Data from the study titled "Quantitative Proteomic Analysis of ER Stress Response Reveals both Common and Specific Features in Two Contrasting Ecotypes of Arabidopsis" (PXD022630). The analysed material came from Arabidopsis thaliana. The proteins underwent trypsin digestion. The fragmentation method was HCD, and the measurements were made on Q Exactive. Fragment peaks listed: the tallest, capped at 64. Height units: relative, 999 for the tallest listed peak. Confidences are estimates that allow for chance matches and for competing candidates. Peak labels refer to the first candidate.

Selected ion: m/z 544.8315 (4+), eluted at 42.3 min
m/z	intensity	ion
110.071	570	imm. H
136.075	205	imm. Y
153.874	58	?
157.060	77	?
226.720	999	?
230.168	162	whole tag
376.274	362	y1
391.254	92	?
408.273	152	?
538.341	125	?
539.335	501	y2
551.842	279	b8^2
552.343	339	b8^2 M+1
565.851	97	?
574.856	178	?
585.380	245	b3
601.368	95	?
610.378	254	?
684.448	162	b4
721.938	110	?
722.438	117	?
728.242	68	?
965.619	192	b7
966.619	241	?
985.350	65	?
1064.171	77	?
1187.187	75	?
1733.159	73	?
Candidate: (tmt)-LIEVPLAHIPEPVYK(tmt)
Est. probability: 90%
Mods: a TMT 6/10/11-plex tag on the N-terminus and a TMT 6/10/11-plex tag on K15; Chemical formula: C99[13C]8H172N20[15N]2O25; Calculated mass: 2175.3073 Da; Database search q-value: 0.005; Observed mass: 2175.297 Da; Residues the ladder does not order: L1-E3, P5-A7, I9-V13